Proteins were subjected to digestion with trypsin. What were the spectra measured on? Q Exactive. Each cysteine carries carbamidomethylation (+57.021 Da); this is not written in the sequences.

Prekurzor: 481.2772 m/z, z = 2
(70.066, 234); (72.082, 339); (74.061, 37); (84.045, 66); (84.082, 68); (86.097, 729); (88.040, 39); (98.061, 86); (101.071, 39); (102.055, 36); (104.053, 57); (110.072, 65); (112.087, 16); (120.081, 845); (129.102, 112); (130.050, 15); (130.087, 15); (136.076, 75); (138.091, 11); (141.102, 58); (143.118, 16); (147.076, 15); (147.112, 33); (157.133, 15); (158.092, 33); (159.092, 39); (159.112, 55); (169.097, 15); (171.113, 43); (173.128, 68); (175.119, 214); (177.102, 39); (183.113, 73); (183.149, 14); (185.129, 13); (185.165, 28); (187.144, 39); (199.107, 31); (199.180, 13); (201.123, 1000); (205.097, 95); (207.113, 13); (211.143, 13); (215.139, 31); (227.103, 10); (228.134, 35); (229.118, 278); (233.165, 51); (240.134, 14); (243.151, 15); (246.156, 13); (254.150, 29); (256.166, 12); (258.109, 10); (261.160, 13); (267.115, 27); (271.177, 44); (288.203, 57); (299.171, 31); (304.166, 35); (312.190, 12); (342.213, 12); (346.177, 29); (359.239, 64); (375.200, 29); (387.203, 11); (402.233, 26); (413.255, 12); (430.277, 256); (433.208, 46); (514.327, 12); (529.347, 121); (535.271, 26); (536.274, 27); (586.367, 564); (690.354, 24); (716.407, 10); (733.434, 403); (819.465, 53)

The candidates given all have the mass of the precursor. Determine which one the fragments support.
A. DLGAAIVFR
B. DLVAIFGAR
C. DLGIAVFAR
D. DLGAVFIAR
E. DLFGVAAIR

E.

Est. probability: 0.99
Peaks accounted for: 72.082 is Imm-V, 86.097 is Imm-L/I, 88.040 is a1, 112.087 is Imm-R-NH3, 120.081 is Imm-F, 143.118 is int. VA-CO, 157.133 is int. AI-CO, 158.092 is y1-NH3, 171.113 is int. VA, 175.119 is y1, 177.102 is int. FG-CO, 185.129 is int. AI, 201.123 is a2, 205.097 is int. FG, 228.134 is int. GVA, 229.118 is b2, 233.165 is int. LF-CO, 256.166 is int. AAI, 261.160 is int. LF, 271.177 is y2-NH3, 288.203 is y2, 299.171 is int. GVAA, 304.166 is int. FGV, 342.213 is y3-NH3, 359.239 is y3, 375.200 is int. FGVA, 413.255 is y4-NH3, 430.277 is y4, 433.208 is b4, 529.347 is y5, 586.367 is y6, 716.407 is y7-NH3, 733.434 is y7